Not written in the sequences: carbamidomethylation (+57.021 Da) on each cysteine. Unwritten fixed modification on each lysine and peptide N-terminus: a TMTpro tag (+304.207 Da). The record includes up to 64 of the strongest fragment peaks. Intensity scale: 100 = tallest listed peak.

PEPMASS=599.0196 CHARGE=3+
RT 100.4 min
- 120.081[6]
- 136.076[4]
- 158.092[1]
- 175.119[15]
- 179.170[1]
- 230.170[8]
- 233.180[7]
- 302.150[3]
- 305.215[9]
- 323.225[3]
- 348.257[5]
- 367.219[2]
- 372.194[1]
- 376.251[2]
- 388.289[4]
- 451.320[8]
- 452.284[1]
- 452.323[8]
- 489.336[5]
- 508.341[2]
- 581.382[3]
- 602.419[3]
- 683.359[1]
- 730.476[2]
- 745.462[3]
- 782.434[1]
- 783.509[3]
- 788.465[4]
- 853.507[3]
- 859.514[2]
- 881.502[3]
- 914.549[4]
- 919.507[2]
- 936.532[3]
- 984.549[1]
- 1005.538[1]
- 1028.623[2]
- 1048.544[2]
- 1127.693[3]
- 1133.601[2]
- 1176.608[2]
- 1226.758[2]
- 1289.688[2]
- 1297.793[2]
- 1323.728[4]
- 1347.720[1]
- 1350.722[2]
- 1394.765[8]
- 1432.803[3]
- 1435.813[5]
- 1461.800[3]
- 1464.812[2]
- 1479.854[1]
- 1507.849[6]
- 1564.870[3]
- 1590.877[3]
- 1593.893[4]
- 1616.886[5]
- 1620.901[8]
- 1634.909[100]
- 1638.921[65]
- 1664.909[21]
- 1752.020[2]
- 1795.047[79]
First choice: ALLQEMPLTALLR with a sodium ion in place of a proton (+21.982 Da); the site is not settled (prob. 90%)
Measured neutral mass: 1794.037 Da
Fragment ions:
ion	m/z
parent	1795.047
y1	175.119
intact tag	305.215
b10	1394.765
b11	1507.849
a1	348.257
b2	489.336
b9	1323.728
y8	914.549
a5	853.507
y7	783.509
b3	602.419
b5	881.502
y10-NH3	1176.608
b1	376.251
y9-NH3	1048.544
y11-NH3	1289.688
b4	730.476
y1-NH3	158.092
a11	1479.854

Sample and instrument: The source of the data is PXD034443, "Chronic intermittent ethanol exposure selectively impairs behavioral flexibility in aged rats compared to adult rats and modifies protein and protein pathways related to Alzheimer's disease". The sample was taken from Rattus norvegicus. Sample details: material: hippocampus; time: aged (70 weeks old at start); tmt mix: ethanol gavage and water gavage rats; fraction: 22. Protease for the digest: trypsin. MS used: Q Exactive HF.